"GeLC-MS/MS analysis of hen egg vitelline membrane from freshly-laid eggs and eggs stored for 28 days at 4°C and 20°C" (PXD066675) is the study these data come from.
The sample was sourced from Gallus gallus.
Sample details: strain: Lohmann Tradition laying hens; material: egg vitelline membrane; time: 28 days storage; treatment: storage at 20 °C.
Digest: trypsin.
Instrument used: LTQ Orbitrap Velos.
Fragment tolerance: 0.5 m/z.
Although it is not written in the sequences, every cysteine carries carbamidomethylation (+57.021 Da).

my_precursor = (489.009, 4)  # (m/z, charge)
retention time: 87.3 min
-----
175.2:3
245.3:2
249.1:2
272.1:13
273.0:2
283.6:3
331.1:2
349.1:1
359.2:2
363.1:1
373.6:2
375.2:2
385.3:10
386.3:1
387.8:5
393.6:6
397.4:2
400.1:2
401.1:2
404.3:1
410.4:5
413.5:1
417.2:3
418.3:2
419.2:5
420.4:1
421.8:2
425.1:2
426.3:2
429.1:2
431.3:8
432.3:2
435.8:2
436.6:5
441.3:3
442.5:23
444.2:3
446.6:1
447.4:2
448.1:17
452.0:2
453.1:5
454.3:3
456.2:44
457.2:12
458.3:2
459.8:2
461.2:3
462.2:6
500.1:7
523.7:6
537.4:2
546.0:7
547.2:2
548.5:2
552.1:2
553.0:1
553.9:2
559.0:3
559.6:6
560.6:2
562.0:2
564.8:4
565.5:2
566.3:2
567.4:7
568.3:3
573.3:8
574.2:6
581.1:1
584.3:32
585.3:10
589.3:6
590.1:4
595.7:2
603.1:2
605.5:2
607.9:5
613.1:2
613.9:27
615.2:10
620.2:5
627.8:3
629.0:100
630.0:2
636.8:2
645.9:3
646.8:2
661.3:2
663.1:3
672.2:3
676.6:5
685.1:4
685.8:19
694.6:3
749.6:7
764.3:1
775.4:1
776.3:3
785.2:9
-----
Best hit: LYRLDLSENQIQAIPR with an aluminium ion in place of three protons (+23.958 Da); the site is not settled (90%)
Organism: Gallus gallus
Neutral mass: 1952.007 Da
Identified fragments: 629.0 (b10²⁺), 456.2 (y4), 584.3 (y5), 685.8 (b11²⁺), 272.1 (y2), 457.2 (y4 iso1), 385.3 (y3), 585.3 (y5 iso1), 785.2 (b13²⁺), 431.3 (b7²⁺), 661.3 (b5), 386.3 (y3 iso1)